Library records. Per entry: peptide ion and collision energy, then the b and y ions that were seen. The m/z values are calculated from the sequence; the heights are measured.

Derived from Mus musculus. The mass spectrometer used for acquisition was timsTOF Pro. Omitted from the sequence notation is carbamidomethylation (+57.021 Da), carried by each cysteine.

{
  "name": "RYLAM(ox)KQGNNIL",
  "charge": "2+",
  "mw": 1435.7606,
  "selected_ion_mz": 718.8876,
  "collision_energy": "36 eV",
  "mz": [433.2558,504.2929,530.2933,651.3283,658.3519,779.4233,786.4468,907.4818,964.5033],
  "intensity": [1.00,0.90,0.49,0.71,0.37,0.59,0.27,0.50,0.42],
  "annotation": ["b3","b4","y5","b5","y6","b6","y7","b7","b8"]
}

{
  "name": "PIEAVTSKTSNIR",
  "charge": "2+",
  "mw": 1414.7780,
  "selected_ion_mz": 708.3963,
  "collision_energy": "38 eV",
  "mz": [340.1867,402.2459,411.2238,489.2780,510.2922,590.3256,611.3399,698.3719,718.4206,805.4526,826.4669,906.5003,1005.5687,1014.5466,1076.6058],
  "intensity": [0.43,0.19,1.00,0.09,0.31,0.28,0.30,0.14,0.38,0.91,0.15,0.83,0.19,0.21,0.25],
  "annotation": ["b3","y3","b4","y4","b5","y5","b6","b7","y6","y7","b8","y8","y9","b10","y10"]
}

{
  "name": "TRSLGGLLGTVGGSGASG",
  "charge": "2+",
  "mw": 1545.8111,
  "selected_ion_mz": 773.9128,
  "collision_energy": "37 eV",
  "mz": [345.1881,378.1619,458.2722,492.2049,515.2936,572.3151,591.2733,685.3992,749.3424,798.4832,855.5047,862.4265,956.5524,975.5106,1055.6207,1089.5535],
  "intensity": [0.57,0.79,0.70,0.43,0.46,1.00,0.59,0.81,0.27,0.21,0.26,0.28,0.39,0.35,0.69,0.66],
  "annotation": ["b3","y5","b4","y7","b5","b6","y8","b7","y10","b8","b9","y11","b10","y12","b11","y14"]
}

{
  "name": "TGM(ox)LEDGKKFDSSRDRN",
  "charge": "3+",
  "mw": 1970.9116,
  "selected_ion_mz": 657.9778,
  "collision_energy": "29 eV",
  "mz": [306.1118,419.1959,562.7758,647.3220,655.3340,663.2654,712.8475,777.3688,833.9108,842.3858,848.3818,907.4285],
  "intensity": [0.60,0.23,0.81,0.72,0.83,0.38,0.55,0.45,1.00,0.55,0.32,0.47],
  "annotation": ["b3","b4","y9^2","y5","y11^2","b6","y12^2","y13^2","y14^2","b15^2","b8","y15^2"]
}

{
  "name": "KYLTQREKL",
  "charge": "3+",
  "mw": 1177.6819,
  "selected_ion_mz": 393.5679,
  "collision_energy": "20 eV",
  "mz": [387.7271,389.2395,405.2496,444.2691,460.2534,506.2973,524.3009,525.8007,545.3406,673.3992,774.4468,887.5309,919.4996],
  "intensity": [0.67,0.34,0.36,0.56,0.56,0.06,0.55,1.00,0.56,0.17,0.51,0.33,0.23],
  "annotation": ["y6^2","y3","b3","y7^2","b7^2","b4","b8^2","y8^2","y4","y5","y6","y7","b7"]
}

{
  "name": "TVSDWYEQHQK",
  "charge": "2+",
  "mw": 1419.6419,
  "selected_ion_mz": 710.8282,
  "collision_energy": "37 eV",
  "mz": [403.1823,412.2303,669.3315,752.3250,832.3948,1018.4741],
  "intensity": [0.41,1.00,0.09,0.37,0.46,0.27],
  "annotation": ["b4","y3","y5","b6","y6","y7"]
}

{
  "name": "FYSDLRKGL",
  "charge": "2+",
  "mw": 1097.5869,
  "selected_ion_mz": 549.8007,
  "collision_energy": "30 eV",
  "mz": [311.1390,317.2183,398.1711,473.3195,513.1980,586.4035,626.2820,701.4304,782.3832,788.4625,910.4781,951.5258,967.4996],
  "intensity": [0.10,0.03,0.03,0.07,0.05,0.24,0.03,0.16,0.03,1.00,0.03,0.25,0.01],
  "annotation": ["b2","y3","b3","y4","b4","y5","b5","y6","b6","y7","b7","y8","b8"]
}

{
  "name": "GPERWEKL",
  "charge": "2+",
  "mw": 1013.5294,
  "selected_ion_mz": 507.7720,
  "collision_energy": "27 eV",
  "mz": [389.2395,440.2252,575.3188,626.3045,731.4199,755.3471,860.4625,883.4421],
  "intensity": [0.17,0.59,0.21,1.00,0.17,1.00,0.34,0.31],
  "annotation": ["y3","b4","y4","b5","y5","b6","y6","b7"]
}